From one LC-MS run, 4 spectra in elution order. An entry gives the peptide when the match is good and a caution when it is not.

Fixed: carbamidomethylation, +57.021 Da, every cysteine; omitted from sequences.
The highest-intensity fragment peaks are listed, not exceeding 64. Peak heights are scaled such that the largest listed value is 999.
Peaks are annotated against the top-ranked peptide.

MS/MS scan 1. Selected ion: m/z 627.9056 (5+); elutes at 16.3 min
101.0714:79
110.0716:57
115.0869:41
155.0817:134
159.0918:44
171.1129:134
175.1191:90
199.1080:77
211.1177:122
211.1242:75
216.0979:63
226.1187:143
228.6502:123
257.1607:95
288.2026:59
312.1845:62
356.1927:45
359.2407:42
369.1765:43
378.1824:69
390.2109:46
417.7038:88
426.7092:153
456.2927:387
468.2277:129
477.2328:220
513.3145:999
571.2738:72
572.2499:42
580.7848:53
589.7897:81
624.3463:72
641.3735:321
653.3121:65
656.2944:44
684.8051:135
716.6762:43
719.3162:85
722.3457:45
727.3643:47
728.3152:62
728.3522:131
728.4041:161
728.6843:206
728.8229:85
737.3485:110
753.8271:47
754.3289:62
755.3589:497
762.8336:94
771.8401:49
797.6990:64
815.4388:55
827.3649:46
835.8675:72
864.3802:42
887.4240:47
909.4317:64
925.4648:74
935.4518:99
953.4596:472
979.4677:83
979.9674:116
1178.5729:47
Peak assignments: 175.1191 (y1) | 288.2026 (y2) | 359.2407 (y3) | 456.2927 (y4) | 228.6502 (y4^2) | 513.3145 (y5) | 257.1607 (y5^2) | 641.3735 (y6) | 728.4041 (y7) | 815.4388 (y8) | 887.4240 (y20^2) | 979.4677 (y22^2) | 653.3121 (y22^3) | 728.3522 (y25^3) | 571.2738 (b6) | 755.3589 (b8) | 378.1824 (b8^2) | 426.7092 (b9^2) | 953.4596 (b10) | 477.2328 (b10^2) | 1178.5729 (b13) | 589.7897 (b13^2) | 624.3463 (y6-NH3) | 356.1927 (y7-NH3^2) | 737.3485 (b8-H2O) | 369.1765 (b8-H2O^2) | 417.7038 (b9-H2O^2) | 935.4518 (b10-H2O) | 468.2277 (b10-H2O^2) | 580.7848 (b13-H2O^2) | 727.3643 (a8) | 925.4648 (a10) | 155.0817 (internal-GP) | 171.1129 (internal-PT-CO) | 199.1080 (internal-PT) | 216.0979 (internal-SQ) | 226.1187 (internal-PGA) | 101.0714 (imm(Q)) | 110.0716 (imm(H)) | 159.0918 (imm(W)) | 728.6843 (y25^3 13C) | 979.9674 (y22^2 13C)
Candidate: GWRGGGPSPTPGAPSPSHHGSAGGGGGSSQGPALR [0.90]
Formula: C131H199N47O44
Precursor error: +4.4 ppm

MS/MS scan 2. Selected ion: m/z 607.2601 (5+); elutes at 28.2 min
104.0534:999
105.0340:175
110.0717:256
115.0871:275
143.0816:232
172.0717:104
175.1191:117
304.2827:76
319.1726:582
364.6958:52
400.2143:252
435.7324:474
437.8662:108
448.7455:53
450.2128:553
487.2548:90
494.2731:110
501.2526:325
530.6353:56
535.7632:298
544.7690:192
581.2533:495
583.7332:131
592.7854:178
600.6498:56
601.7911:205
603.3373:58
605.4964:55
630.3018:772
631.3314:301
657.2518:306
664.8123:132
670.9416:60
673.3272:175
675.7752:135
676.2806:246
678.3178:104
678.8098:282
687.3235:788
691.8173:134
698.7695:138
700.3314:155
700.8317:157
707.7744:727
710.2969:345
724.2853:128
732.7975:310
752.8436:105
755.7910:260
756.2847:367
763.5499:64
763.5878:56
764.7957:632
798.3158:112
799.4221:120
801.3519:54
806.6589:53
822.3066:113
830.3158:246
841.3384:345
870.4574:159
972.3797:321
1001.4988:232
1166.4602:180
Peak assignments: 175.1191 (y1) | 319.1726 (y3) | 450.2128 (y4) | 581.2533 (y5) | 710.2969 (y6) | 841.3384 (y7) | 972.3797 (y8) | 1166.4602 (y10) | 583.7332 (y10^2) | 657.2518 (y11^2) | 707.7744 (y12^2) | 764.7957 (y13^2) | 830.3158 (y14^2) | 143.0816 (b2) | 494.2731 (b5) | 631.3314 (b6) | 364.6958 (b7^2) | 799.4221 (b8) | 400.2143 (b8^2) | 870.4574 (b9) | 435.7324 (b9^2) | 1001.4988 (b10) | 501.2526 (b10^2) | 544.7690 (b11^2) | 601.7911 (b12^2) | 630.3018 (b13^2) | 687.3235 (b14^2) | 752.8436 (b15^2) | 675.7752 (y12-CH4SO^2) | 698.7695 (y12-H2O^2) | 732.7975 (y13-CH4SO^2) | 755.7910 (y13-H2O^2) | 756.2847 (y13-NH3^2) | 798.3158 (y14-CH4SO^2) | 535.7632 (b11-H2O^2) | 592.7854 (b12-H2O^2) | 678.3178 (b14-H2O^2) | 678.8098 (b14-NH3^2) | 801.3519 (b16-NH3^2) | 115.0871 (a2) | 603.3373 (a6) | 172.0717 (internal-NG) | 104.0534 (imm(M)) | 110.0717 (imm(H))
Candidate: AALTHHPAAMSNGNMNTM(+15.99)GHMMEMMGSR [0.99]
Formula: C119H194N40O39S7
Precursor error: +5.6 ppm

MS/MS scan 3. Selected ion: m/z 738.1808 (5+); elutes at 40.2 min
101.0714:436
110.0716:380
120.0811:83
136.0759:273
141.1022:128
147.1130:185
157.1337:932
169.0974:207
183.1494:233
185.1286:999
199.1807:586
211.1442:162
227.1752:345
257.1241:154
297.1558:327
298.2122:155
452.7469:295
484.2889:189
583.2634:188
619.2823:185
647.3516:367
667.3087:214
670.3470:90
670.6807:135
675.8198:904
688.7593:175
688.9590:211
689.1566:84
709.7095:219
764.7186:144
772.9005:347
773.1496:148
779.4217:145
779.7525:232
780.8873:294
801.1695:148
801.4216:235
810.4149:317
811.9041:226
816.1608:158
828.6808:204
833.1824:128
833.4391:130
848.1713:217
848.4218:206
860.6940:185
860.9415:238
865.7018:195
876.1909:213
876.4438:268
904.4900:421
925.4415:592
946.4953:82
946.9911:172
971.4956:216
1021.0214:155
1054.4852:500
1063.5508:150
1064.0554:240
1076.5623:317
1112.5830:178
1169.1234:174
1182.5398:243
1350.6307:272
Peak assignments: 147.1130 (y1) | 484.2889 (y4) | 647.3516 (y5) | 810.4149 (y6) | 925.4415 (y7) | 1054.4852 (y8) | 1182.5398 (y9) | 1350.6307 (y11) | 675.8198 (y11^2) | 780.8873 (y13^2) | 185.1286 (b2) | 298.2122 (b3) | 1063.5508 (b18^2) | 779.4217 (b20^3) | 583.2634 (y9-NH3^2) | 667.3087 (y11-NH3^2) | 157.1337 (a2) | 141.1022 (internal-PA-CO) | 169.0974 (internal-PA) | 183.1494 (internal-PL-CO) | 211.1442 (internal-PL) | 257.1241 (internal-QQ) | 297.1558 (internal-PAQ) | 101.0714 (imm(Q)) | 110.0716 (imm(H)) | 136.0759 (imm(Y)) | 779.7525 (b20^3 13C) | 1064.0554 (b18^2 13C)
Candidate: LALEQQQWLHAHHPLHSVPLPAQEDYYSHLK isolated at M+1 [0.60]; else LALEQQ(+0.98)QWLHAHHPLHSVPLPAQEDYYSHLK [0.10]; else LALEQQQ(+0.98)WLHAHHPLHSVPLPAQEDYYSHLK [0.10]; else LALEQ(+0.98)QQWLHAHHPLHSVPLPAQEDYYSHLK [0.10]

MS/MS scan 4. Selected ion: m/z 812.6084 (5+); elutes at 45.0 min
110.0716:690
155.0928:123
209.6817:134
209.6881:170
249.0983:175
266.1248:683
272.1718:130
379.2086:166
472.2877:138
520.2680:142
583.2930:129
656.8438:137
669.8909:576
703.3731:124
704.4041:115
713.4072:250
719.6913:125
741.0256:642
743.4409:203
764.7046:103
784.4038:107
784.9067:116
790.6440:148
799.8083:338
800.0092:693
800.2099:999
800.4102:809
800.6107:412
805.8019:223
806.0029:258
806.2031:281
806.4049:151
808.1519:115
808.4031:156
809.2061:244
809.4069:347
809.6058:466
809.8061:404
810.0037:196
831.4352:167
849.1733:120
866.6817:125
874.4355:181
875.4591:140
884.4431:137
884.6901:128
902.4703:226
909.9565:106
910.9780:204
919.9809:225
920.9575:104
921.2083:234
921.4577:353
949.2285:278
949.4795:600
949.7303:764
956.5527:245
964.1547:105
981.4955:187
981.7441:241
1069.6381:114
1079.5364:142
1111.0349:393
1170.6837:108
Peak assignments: 703.3731 (y6) | 831.4352 (y7) | 902.4703 (y8) | 520.2680 (y9^2) | 874.4355 (y15^2) | 583.2930 (y15^3) | 909.9565 (y16^2) | 1111.0349 (y20^2) | 741.0256 (y20^3) | 764.7046 (y21^3) | 266.1248 (b2) | 379.2086 (b3) | 656.8438 (b11^2) | 784.4038 (b14^2) | 919.9809 (b17^2) | 249.0983 (b2-NH3) | 875.4591 (b16-H2O^2) | 910.9780 (b17-H2O^2) | 799.8083 (precursor-CH4SO^5) | 809.2061 (precursor-NH3^5) | 110.0716 (imm(H)) | 784.9067 (b14^2 13C) | 800.0092 (precursor-CH4SO^5 13C) | 800.2099 (precursor-CH4SO^5 13C2) | 800.4102 (precursor-CH4SO^5 13C3) | 809.4069 (precursor-NH3^5 13C) | 809.6058 (precursor-NH3^5 13C2) | 809.8061 (precursor-NH3^5 13C3)
Candidate: HQLFAAPYRDLPASLSAPM(+15.99)SAAHQLQAMHAQSAELQR [0.85]; else something unlisted [0.15]
Formula: C176H276N54O53S2
Precursor error: +1.3 ppm

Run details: Sample: Homo sapiens. The study maps SUMOylation sites across the human proteome with a K0-SUMO enrichment strategy and examines co-modification with phosphorylation. U2OS cells were analysed in four replicates under control conditions and, as indicated by the CI label, after inhibition of cyclin-dependent kinases. Each sample was measured unfractionated and as seven fractions. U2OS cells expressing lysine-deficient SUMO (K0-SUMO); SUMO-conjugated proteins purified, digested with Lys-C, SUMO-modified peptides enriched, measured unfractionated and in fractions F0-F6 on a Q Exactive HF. Sample details: strain: U2OS; material: cells; extract: SUMO-modified peptides enriched; method: Q Exactive HF, fractionated; fraction: fraction 6. The fragments were produced by HCD.